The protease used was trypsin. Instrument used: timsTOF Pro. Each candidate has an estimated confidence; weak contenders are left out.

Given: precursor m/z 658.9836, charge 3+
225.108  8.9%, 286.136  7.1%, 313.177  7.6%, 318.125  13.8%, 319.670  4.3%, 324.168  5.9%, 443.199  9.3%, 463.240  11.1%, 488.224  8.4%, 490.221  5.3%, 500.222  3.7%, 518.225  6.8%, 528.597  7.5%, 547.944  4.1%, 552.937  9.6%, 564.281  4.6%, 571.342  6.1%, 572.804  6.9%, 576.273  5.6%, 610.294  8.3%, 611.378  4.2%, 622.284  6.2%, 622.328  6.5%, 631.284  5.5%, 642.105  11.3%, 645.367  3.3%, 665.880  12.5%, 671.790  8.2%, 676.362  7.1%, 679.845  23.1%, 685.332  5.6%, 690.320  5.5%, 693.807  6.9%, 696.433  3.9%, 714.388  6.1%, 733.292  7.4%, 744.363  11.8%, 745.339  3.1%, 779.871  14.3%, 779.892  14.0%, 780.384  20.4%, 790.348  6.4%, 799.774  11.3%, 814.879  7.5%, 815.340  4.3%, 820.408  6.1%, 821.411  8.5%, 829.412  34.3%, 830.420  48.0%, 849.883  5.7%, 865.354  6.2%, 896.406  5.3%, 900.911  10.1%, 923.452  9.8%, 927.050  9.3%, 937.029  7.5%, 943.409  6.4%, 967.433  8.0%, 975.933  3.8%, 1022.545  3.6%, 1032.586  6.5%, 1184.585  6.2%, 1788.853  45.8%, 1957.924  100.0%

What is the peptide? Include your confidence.
* WMVAEDTFRPPWFHR (prob. 0.99)

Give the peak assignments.
318.125 = b2; 488.224 = b4; 622.328 = y9(2+); 679.845 = y10(2+); 744.363 = y11(2+); 779.871 = y12(2+); 815.340 = b7-H2O; 820.408 = y13-H2O(2+); 829.412 = y13(2+); 900.911 = b14(2+); 1788.853 = y14